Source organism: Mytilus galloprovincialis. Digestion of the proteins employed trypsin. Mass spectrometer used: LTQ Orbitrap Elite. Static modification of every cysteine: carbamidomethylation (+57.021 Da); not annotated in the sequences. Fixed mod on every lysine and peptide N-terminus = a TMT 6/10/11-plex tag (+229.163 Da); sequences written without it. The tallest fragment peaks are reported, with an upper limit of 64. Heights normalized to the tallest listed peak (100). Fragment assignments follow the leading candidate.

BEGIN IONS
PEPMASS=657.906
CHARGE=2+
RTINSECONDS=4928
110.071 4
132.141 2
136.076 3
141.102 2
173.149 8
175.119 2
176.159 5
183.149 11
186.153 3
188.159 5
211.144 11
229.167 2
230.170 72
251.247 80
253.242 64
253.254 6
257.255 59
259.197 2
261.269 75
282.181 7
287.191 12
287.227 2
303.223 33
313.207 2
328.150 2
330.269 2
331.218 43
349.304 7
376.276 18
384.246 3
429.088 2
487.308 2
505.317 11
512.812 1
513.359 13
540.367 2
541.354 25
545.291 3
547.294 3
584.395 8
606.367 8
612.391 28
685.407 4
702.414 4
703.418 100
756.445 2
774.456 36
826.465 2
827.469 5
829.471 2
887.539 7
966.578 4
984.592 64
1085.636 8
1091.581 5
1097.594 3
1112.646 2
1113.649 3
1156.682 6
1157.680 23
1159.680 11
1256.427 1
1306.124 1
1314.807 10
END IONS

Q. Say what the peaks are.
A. 703.418 is y4 | 230.170 is whole tag | 984.592 is y7 | 331.218 is b1 | 774.456 is y5 | 303.223 is a1 | 612.391 is b4 | 541.354 is b3 | 376.276 is y1 | 513.359 is a3 | 211.144 is internal PL | 505.317 is y2 | 183.149 is internal PL-CO | 1314.807 is parent | 584.395 is a4 | 606.367 is y3 | 887.539 is y6 | 282.181 is internal PLA | 685.407 is y4-H2O | 966.578 is y7-H2O | 756.445 is y5-H2O | 328.150 is internal PTE | 487.308 is y2-H2O

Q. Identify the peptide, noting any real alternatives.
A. {"TPLAPTEK": 0.99}

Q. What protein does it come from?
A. cAMP-regulated phosphoprotein 19 (MGAL_10B003371, A0A8B6DBX6), residues 79 to 86.

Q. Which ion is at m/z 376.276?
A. The peak at m/z 376.276 comes from y1, that is, the last residue (K), charge 1+.

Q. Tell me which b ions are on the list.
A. b1, b3 and b4.

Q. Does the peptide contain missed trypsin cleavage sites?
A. No site was missed.